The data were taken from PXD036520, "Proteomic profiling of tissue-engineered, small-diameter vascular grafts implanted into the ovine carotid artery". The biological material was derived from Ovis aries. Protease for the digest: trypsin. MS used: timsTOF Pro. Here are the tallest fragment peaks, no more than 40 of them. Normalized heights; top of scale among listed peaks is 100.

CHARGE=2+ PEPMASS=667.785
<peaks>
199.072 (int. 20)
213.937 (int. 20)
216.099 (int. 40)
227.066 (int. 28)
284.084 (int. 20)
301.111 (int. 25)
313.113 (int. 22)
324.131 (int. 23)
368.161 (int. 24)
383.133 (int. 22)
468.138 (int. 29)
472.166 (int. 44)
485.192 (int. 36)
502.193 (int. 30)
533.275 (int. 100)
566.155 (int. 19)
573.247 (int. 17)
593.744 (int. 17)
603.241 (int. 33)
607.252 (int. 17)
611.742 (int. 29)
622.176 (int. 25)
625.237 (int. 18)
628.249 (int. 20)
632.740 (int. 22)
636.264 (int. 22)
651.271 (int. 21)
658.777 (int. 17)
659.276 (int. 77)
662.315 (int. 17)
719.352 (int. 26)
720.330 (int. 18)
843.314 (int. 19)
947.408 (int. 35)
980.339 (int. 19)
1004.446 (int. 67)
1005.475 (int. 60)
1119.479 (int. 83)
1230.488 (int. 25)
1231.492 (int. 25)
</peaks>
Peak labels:
533.275,y4
662.315,y5
719.352,y6
1004.446,y9
1119.479,y10
216.099,b2
502.193,b5
199.072,b2-NH3
313.113,b3-H2O
658.777,p-H2O++
659.276,p-NH3++
Best candidate: NTDGNNGEEWAK
Match confidence: firm
PTMs: none
Elemental formula: C54H79N17O23
Neutral mass: 1333.555 Da
Peptide ends: one end was not made by the enzyme